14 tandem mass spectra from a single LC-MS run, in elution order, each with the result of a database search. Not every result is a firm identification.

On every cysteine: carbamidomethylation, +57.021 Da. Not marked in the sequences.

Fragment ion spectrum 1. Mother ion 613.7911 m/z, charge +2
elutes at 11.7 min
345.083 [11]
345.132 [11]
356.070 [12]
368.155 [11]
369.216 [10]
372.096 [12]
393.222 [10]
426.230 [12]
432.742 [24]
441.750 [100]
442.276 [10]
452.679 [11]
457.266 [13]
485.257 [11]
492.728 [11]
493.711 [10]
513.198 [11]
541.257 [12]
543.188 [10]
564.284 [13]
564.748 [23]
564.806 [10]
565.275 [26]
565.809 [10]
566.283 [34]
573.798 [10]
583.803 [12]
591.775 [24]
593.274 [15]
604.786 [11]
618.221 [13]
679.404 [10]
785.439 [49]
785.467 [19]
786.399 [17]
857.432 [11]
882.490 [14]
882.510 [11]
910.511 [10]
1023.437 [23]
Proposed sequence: Y[Phospho]TPPPHHIGK
Chance of being right: 80%
Lower-ranked matches: YT[Phospho]PPPHHIGK 10%
The doubt is over which residue is modified.
Neutral mass: 1225.568 Da
Interpreted peaks (first sequence): 345.083 = b2, 393.222 = y7^2, 441.750 = y8^2, 485.257 = internal-PHHI, 566.283 = internal-PPPHH, 604.786 = parent-H2O^2, 785.439 = y7, 882.490 = y8, 1023.437 = b8

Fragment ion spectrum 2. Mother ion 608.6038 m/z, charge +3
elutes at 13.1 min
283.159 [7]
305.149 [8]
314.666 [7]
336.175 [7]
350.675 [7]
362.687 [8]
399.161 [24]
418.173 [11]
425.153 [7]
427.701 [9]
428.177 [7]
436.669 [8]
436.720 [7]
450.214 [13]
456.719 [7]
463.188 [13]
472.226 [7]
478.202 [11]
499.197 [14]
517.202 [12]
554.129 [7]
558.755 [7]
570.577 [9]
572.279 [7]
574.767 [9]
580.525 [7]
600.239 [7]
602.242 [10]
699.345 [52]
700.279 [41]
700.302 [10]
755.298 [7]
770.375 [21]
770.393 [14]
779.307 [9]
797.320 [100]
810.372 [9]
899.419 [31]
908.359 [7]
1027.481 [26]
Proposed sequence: ADREVQAEQPSSSS[Phospho]PR
Chance of being right: 45%
Lower-ranked matches: ADREVQAEQPSSS[Phospho]SPR 20%; ADREVQAEQPSS[Phospho]SSPR 20%; ADREVQAEQPS[Phospho]SSSPR 5%
The doubt is over which residue is modified.
Neutral mass: 1822.790 Da
Interpreted peaks (first sequence): 399.161 = y7^2, 450.214 = b8^2, 463.188 = y8^2, 699.345 = b6, 700.279 = y6, 770.375 = b7, 779.307 = y7-H2O, 797.320 = y7, 810.372 = y14-H2O^2, 899.419 = b8, 908.359 = y8-NH3, 1027.481 = b9

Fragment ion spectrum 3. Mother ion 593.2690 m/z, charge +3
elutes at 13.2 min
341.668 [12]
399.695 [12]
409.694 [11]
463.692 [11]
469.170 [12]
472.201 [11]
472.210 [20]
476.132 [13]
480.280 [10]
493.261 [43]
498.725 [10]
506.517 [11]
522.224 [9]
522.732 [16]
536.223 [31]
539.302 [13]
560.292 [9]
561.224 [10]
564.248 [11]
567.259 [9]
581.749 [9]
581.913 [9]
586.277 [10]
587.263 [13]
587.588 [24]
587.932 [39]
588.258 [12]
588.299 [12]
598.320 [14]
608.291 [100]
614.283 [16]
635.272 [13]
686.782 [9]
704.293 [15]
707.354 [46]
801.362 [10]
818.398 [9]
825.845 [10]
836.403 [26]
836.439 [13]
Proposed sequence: KKDPETY[Phospho]EVDSGTTK
Chance of being right: 70%
Lower-ranked matches: KKDPET[Phospho]YEVDSGTTK 20%
The doubt is over which residue is modified.
Neutral mass: 1776.785 Da
Interpreted peaks (first sequence): 341.668 = b6-NH3^2, 409.694 = y8-H2O^2, 493.261 = y5, 536.223 = b8^2, 587.263 = parent-H2O^3, 587.588 = parent-NH3^3, 598.320 = b5, 608.291 = y6, 686.782 = b11^2, 707.354 = y7, 818.398 = y8-H2O, 836.403 = y8

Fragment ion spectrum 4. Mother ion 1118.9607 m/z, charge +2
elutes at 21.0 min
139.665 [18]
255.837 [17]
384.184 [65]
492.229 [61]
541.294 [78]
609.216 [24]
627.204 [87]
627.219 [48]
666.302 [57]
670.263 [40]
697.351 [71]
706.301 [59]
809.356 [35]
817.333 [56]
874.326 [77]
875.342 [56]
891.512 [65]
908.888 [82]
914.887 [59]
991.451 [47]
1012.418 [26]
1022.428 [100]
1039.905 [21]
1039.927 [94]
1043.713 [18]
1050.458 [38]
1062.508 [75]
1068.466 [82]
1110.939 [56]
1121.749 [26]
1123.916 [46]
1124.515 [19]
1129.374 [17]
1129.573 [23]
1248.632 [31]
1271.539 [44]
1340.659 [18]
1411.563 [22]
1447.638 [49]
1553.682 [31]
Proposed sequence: TGGPAY[Phospho]GPSSDVSTASETESEK
Chance of being right: 90%
Lower-ranked matches: n/a
Modifications: phosphorylation on Y6 | Calculated mass: 2235.9056 Da | Neutral mass: 2235.907 Da
Interpreted peaks: 384.184 = b5, 492.229 = y4, 609.216 = b6-H2O, 627.219 = b6, 809.356 = y7, 1039.927 = y20^2, 1050.458 = y10-H2O, 1068.466 = y10, 1553.682 = y15

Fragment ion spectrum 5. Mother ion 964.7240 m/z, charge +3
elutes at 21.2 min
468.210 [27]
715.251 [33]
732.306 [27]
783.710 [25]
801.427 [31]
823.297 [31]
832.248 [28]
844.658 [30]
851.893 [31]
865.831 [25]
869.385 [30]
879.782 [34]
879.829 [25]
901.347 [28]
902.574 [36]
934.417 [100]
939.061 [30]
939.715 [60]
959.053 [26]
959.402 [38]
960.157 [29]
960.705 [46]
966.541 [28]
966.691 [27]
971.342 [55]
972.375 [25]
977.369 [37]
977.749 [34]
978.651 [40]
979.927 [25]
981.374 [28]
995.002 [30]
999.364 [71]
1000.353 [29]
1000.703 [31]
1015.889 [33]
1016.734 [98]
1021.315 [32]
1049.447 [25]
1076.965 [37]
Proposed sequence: RGPNY[Phospho]TSGY[Phospho]GTNSELSNPSETESER
Chance of being right: 15%
Lower-ranked matches: RGPNYTSGY[Phospho]GTNSELS[Phospho]NPSETESER 10%; RGPNY[Phospho]TSGYGTNSELS[Phospho]NPSETESER 5%
The doubt is over which residue is modified.
Neutral mass: 2891.150 Da
Interpreted peaks (first sequence): 732.306 = y6-H2O, 934.417 = y8, 959.053 = parent-NH3^3, 971.342 = b17-NH3^2, 981.374 = y17-H2O^2

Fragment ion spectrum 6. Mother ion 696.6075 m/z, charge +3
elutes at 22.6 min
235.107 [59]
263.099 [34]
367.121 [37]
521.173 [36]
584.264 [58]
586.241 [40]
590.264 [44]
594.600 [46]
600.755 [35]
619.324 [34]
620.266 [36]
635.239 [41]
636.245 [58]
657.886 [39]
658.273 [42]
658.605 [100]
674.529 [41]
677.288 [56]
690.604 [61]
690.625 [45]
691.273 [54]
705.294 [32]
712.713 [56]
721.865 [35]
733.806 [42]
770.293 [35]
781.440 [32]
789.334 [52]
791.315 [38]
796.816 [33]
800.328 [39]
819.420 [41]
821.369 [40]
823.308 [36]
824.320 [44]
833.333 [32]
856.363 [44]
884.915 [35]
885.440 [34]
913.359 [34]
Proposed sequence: DFYAAHPS[Phospho]ADAANGSNEDR
Chance of being right: 80%
Lower-ranked matches: DFY[Phospho]AAHPSADAANGSNEDR 10%
The doubt is over which residue is modified.
Neutral mass: 2086.801 Da
Interpreted peaks (first sequence): 235.107 = a2, 263.099 = b2, 620.266 = y5, 677.288 = y6, 690.604 = parent-H2O^3, 705.294 = b6, 791.315 = y7, 823.308 = y16-NH3^2, 913.359 = y17^2

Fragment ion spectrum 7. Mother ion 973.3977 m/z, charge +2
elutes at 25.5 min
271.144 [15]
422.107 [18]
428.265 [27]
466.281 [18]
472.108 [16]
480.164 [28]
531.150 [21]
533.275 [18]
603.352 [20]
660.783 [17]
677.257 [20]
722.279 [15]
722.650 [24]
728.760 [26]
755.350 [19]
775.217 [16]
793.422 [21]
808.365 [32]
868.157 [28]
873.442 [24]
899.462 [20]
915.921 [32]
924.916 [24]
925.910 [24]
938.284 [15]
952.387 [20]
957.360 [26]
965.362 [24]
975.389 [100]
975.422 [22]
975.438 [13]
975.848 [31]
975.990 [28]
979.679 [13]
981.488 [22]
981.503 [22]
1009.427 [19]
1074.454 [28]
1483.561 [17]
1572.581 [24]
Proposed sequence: VY[Phospho]HNQY[Phospho]STNSFALNK
Chance of being right: 85%
Lower-ranked matches: n/a
Modifications: phosphorylation on Y2 and phosphorylation on Y6 | Calculated mass: 1944.7809 Da | Neutral mass: 1944.781 Da
Interpreted peaks: 480.164 = b3, 722.279 = b5, 793.422 = y7, 981.503 = y9, 1572.581 = b12

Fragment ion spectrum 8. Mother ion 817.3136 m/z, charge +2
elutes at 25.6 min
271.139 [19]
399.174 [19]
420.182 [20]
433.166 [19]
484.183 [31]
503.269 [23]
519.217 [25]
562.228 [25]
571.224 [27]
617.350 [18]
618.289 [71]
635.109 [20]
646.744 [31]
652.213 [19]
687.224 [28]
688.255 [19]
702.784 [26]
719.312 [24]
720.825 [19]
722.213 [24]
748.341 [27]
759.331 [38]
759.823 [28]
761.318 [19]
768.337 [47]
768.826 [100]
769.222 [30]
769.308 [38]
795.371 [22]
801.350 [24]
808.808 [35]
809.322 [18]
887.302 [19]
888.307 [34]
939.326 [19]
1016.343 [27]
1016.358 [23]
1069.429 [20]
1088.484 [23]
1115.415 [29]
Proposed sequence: NGFEAVEAEGS[Phospho]AGCR
Chance of being right: 90%
Lower-ranked matches: n/a
Modifications: phosphorylation on S11 | Calculated mass: 1632.6240 Da | Neutral mass: 1632.613 Da
Interpreted peaks: 519.217 = b5, 618.289 = b6, 687.224 = y6, 808.808 = parent-NH3^2, 887.302 = y8, 1016.343 = y9, 1115.415 = y10

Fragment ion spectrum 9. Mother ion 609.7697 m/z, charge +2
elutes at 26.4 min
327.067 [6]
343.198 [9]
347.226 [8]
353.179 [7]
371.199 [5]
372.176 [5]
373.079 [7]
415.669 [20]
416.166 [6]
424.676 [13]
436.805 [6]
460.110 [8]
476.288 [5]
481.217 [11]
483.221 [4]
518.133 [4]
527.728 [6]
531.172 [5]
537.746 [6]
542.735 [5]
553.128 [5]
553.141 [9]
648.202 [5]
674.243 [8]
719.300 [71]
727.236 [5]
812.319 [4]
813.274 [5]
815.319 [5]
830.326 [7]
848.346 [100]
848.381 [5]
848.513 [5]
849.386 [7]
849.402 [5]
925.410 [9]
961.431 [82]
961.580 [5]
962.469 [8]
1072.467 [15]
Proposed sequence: GAELEY[Phospho]ESLK
Chance of being right: 90%
Lower-ranked matches: n/a
Modifications: phosphorylation on Y6 | Calculated mass: 1217.5217 Da | Neutral mass: 1217.525 Da
Interpreted peaks: 343.198 = a4, 347.226 = y3, 353.179 = b4-H2O, 371.199 = b4, 372.176 = internal-ELE, 373.079 = internal-EY[Phospho], 415.669 = y6-H2O^2, 416.166 = y6-NH3^2, 424.676 = y6^2, 460.110 = internal-Y[Phospho]ES, 481.217 = y7^2, 719.300 = y5, 830.326 = y6-H2O, 848.346 = y6, 961.431 = y7, 1072.467 = y8-H2O

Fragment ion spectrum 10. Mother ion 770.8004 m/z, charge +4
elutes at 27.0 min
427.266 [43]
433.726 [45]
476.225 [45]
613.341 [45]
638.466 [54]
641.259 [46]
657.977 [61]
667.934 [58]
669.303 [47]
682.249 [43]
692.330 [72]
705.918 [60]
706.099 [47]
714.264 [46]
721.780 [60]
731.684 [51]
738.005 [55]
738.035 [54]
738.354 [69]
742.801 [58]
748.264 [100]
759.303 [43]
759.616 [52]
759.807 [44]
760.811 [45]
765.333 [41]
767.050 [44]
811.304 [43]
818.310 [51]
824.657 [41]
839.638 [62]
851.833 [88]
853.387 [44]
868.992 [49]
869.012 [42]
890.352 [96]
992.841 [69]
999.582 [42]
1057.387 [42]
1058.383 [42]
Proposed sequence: VVDY[Phospho]SQFQESDDADEDY[Phospho]GRDSGPPTK
Chance of being right: 45%
Lower-ranked matches: VVDYSQFQES[Phospho]DDADEDY[Phospho]GRDSGPPTK 5%
The doubt is over which residue is modified.
Neutral mass: 3079.172 Da
Interpreted peaks (first sequence): 851.833 = y15^2

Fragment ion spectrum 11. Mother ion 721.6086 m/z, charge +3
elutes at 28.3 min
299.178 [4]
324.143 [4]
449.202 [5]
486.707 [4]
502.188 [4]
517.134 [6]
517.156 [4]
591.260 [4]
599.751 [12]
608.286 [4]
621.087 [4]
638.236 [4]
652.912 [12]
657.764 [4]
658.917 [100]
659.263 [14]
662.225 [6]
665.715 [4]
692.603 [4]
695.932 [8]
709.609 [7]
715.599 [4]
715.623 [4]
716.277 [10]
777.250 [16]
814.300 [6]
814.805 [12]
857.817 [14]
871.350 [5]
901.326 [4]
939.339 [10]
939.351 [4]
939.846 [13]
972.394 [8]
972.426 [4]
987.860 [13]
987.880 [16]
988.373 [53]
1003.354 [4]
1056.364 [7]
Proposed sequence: STPYSAY[Phospho]DPETY[Phospho]TGHWK
Chance of being right: 90%
Lower-ranked matches: n/a
Modifications: phosphorylation on Y7 and phosphorylation on Y12 | Calculated mass: 2161.8071 Da | Neutral mass: 2161.804 Da
Interpreted peaks: 449.202 = b4, 486.707 = y7^2, 599.751 = y9^2, 658.917 = y15^3, 692.603 = y16^3, 715.599 = parent-H2O^3, 814.300 = y12^2, 814.805 = y12^2 13C, 857.817 = y13^2, 871.350 = y6, 939.339 = y14^2, 939.846 = y14^2 13C, 972.394 = y7, 987.880 = y15^2

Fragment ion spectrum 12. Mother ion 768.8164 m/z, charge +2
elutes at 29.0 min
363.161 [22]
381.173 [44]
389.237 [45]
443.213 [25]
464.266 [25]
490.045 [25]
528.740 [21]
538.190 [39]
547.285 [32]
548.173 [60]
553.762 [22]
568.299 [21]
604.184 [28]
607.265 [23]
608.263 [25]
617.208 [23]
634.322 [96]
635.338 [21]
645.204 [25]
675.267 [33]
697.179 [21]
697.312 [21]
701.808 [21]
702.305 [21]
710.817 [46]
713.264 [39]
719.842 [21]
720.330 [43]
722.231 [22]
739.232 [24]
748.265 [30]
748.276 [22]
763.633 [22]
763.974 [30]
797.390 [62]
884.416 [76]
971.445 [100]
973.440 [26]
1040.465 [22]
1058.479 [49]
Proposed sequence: [Gln->pyro-Glu]-QLSS[Phospho]SSSYSGDISR
Chance of being right: 45%
Lower-ranked matches: [Gln->pyro-Glu]-QLS[Phospho]SSSSYSGDISR 45%
The doubt is over which residue is modified.
Neutral mass: 1535.618 Da
Interpreted peaks (first sequence): 381.173 = b4-H3PO4, 547.285 = y5, 548.173 = b5-H2O, 634.322 = y6, 719.842 = parent-H3PO4^2, 722.231 = b7-H2O, 797.390 = y7, 884.416 = y8, 971.445 = y9, 1040.465 = y10-H2O, 1058.479 = y10

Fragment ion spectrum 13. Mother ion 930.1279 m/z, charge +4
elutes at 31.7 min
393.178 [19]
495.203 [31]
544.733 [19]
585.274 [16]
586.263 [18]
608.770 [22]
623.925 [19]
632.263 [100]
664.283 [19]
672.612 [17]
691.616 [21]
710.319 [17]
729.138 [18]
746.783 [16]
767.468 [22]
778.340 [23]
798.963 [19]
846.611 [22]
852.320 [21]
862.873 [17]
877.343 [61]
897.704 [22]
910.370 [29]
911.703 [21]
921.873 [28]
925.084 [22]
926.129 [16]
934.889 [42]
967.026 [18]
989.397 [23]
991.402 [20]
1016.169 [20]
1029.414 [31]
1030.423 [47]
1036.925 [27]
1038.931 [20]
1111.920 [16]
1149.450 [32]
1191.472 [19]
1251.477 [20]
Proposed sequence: QGSGSSQPMEVQEGY[Phospho]GFGSGDDPY[Phospho]SSAEPHVSGVK
Chance of being right: 45%
Lower-ranked matches: n/a
Neutral mass: 3716.482 Da
Interpreted peaks: 585.274 = internal-PMEVQ, 632.263 = b7, 672.612 = y19^3, 691.616 = y20^3, 710.319 = y13-H2O^2, 862.873 = y16^2, 877.343 = y24^3, 910.370 = y25^3, 934.889 = y18^2, 989.397 = b10, 1029.414 = y28^3, 1036.925 = y20^2, 1149.450 = y21-H2O^2, 1251.477 = y23^2

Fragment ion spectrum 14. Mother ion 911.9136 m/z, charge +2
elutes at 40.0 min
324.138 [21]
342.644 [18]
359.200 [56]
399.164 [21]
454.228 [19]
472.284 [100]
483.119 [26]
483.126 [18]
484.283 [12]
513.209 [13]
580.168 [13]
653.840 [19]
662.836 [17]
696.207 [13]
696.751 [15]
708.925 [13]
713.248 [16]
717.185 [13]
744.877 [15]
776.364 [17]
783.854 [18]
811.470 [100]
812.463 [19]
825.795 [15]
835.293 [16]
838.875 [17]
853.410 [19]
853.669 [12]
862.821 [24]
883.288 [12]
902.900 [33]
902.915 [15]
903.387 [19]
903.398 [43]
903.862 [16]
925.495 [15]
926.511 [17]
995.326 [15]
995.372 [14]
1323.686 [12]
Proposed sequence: QQY[Phospho]PDWNPEILPSR
Chance of being right: 90%
Lower-ranked matches: n/a
Modifications: phosphorylation on Y3 | Calculated mass: 1821.8087 Da | Neutral mass: 1821.813 Da
Interpreted peaks: 359.200 = y3, 399.164 = internal-PDW, 454.228 = internal-NPEI, 472.284 = y4, 483.126 = b3-NH3, 513.209 = internal-PDWN, 783.854 = y12^2, 811.470 = y7, 838.875 = y13-H2O^2, 902.900 = parent-H2O^2, 903.398 = parent-NH3^2, 925.495 = y8, 995.326 = b7-NH3, 1323.686 = y11

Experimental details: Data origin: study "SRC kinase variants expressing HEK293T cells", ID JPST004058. The biological material was derived from Homo sapiens. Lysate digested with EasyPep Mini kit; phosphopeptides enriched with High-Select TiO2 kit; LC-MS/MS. Recorded for this sample: strain: HEK293T; material: cell lysate; extract: TiO2 phosphopeptide enrichment. Enzymatic digestion was performed using trypsin.